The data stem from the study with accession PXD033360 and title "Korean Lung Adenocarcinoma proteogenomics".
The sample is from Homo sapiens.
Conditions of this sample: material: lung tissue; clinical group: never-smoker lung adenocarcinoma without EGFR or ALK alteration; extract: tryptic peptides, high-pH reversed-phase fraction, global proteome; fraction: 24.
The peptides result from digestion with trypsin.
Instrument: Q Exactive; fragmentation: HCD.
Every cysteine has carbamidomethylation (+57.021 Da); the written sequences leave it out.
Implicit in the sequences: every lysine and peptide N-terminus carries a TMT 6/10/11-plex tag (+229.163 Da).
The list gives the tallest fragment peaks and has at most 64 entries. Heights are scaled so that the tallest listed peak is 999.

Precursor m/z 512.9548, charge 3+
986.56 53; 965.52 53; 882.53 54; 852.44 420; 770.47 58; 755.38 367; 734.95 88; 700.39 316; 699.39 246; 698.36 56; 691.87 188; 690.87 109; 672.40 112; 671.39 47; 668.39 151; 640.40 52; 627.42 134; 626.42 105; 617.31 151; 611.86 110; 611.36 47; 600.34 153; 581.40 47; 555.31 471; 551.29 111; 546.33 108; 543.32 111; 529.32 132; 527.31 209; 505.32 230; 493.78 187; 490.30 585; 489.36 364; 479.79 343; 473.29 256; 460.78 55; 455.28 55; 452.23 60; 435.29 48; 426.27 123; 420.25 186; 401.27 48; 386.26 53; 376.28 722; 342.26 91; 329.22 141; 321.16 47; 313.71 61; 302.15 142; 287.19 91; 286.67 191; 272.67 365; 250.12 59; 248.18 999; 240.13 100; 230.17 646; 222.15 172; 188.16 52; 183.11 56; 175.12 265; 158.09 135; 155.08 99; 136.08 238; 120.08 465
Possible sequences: {"GRELPGFVNYR": "secure, 99%"}
Precursor mass error: +0.9 ppm | Intensity explained: 41% | From protein: Interferon-induced GTP-binding protein Mx1 (MX1, P20591) | Position in protein: 442-452 | Species: Homo sapiens | Measured neutral mass: 1535.843 Da
Peak annotations: 120.08 = Imm-F, 136.08 = Imm-Y, 158.09 = y1-NH3, 175.12 = y1, 222.15 = b2 2+, 230.17 = tag ion, 286.67 = b3 2+, 287.19 = b1, 302.15 = internal-PGF, 321.16 = y2-NH3, 420.25 = b6 2+, 426.27 = b2-NH3, 452.23 = y3, 493.78 = b7 2+, 543.32 = b8 2+, 551.29 = y4, 555.31 = b3-NH3, 600.34 = b9 2+, 668.39 = b4-NH3, 698.36 = y5, 755.38 = y6, 852.44 = y7, 965.52 = y8, 986.56 = b7